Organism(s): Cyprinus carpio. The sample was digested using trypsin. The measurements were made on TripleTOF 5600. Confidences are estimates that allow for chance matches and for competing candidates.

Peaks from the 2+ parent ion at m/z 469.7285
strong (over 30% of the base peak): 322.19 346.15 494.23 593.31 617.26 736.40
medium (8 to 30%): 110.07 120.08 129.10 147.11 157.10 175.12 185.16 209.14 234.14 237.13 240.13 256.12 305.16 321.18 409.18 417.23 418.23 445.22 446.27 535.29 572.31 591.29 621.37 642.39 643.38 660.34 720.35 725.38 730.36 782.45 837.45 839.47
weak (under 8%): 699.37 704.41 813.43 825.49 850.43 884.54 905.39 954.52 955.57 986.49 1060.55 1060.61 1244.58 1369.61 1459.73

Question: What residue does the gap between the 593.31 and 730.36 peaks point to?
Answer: The gap comes to 137.05. The residue that fits is histidine (H), residue mass 137.06.

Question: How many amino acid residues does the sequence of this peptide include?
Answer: Residue count: 8.

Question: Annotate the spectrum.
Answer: 175.12 y1; 322.19 y2; 494.23 y4; 593.31 y5; 730.36 y6; 346.15 b3; 445.22 b4; 617.26 b6; 305.16 y2-NH3; 157.10 int VG; 409.18 int HVGD; 110.07 immonium H; 120.08 immonium F

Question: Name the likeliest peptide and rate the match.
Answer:
#1 (pyro)-QPHVGDFR (99%)

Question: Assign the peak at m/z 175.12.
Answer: That's y1 at m/z 175.12, in other words the last residue (R), charge 1+.